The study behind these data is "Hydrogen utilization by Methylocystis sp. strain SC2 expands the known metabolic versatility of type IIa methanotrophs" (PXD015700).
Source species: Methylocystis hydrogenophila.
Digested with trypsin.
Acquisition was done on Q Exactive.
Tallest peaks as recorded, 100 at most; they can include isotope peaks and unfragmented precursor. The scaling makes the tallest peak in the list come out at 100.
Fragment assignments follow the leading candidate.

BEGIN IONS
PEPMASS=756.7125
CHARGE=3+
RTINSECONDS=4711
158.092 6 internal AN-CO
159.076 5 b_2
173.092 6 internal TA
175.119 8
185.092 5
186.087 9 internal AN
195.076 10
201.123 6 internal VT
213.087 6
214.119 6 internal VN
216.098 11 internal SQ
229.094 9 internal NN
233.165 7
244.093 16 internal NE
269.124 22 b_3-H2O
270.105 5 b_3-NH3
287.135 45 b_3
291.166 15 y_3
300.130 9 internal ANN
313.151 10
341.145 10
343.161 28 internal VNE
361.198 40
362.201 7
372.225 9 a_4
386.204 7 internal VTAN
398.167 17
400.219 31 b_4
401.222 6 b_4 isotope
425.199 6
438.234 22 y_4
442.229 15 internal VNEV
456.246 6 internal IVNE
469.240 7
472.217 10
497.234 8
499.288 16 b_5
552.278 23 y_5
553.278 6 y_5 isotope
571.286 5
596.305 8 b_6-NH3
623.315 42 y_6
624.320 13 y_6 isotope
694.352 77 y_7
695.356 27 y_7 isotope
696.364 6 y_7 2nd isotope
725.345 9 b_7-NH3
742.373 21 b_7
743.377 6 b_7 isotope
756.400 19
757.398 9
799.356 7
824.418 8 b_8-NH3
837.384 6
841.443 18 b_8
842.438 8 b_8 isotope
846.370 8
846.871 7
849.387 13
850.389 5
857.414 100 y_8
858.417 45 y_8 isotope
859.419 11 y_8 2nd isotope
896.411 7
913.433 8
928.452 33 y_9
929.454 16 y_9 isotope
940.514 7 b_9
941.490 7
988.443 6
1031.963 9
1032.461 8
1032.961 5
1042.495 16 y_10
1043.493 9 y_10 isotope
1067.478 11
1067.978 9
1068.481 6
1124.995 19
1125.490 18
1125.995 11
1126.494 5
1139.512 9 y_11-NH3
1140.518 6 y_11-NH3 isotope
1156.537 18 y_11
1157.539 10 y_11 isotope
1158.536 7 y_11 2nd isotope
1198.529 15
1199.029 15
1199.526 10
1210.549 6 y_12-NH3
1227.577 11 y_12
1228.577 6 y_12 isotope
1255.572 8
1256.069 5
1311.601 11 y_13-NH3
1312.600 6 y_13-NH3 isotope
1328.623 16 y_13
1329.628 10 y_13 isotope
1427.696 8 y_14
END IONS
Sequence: ASQIVNEVVTANNAYAANFGSK, high
Modified residues: none; Chemical formula: C98H154N28O34; Matched intensity: 70%; Stretches of unproven order: A1-S2, N6-E7, G20-K22